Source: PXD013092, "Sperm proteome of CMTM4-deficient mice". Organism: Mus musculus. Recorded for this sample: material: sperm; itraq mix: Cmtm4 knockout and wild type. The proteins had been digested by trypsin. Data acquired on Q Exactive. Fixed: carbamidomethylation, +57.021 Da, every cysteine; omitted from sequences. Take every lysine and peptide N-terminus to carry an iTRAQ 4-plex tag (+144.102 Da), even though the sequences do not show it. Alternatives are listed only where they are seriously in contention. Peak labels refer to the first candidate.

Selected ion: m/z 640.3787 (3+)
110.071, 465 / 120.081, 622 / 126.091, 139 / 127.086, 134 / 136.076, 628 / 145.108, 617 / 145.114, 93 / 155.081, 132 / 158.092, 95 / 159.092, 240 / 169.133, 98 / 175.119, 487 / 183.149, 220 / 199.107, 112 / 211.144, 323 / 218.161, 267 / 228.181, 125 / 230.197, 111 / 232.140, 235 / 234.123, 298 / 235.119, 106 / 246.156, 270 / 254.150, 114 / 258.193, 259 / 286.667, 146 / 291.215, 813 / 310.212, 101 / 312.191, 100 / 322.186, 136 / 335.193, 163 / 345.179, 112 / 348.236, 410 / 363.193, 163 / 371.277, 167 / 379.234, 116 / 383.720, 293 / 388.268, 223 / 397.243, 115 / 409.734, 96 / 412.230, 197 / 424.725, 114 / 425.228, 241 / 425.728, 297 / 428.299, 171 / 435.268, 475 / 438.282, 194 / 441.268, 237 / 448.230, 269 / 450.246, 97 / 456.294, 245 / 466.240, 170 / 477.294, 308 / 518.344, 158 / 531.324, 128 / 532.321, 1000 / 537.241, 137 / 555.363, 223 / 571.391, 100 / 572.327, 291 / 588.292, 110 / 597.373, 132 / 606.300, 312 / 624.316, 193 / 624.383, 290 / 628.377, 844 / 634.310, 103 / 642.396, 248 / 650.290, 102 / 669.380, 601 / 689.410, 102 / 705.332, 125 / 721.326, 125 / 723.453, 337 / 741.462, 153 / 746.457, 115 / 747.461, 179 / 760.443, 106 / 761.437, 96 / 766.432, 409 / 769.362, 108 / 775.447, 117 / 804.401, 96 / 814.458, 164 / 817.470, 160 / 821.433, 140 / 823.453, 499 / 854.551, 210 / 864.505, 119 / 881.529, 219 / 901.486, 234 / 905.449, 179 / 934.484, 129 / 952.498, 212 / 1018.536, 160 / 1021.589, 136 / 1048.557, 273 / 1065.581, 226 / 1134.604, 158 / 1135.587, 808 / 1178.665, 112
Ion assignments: y1 at 291.215, y2 at 348.236, y3 at 435.268, y4 at 572.327, y4++ at 286.667, y5 at 669.380, y5++ at 335.193, y6 at 766.432, y6++ at 383.720, y7 at 823.453, y7++ at 412.230, y8 at 952.498, y9 at 1065.581, y10 at 1178.665, b1 at 246.156, b3 at 456.294, b4 at 555.363, b5 at 642.396, b6 at 741.462, b7 at 854.551, y8-H2O at 934.484, y9-NH3 at 1048.557, b3-H2O at 438.282, b5-H2O at 624.383, b6-H2O at 723.453, a1 at 218.161, a3 at 428.299, int. PLV at 310.212, int. PLVS at 397.243, immonium H at 110.071, intact tag at 145.108
Peptide call: TPLVSVLLEGPPHSGK
Confidence: almost certain, 99%
Next best: -
Mods: only the fixed ones; Mass error: +0.6 ppm; Bond coverage: 14 of 15; From protein: Vesicle-fusing ATPase (Nsf, P46460); Residues: 534-549; Measured neutral mass: 1918.114 Da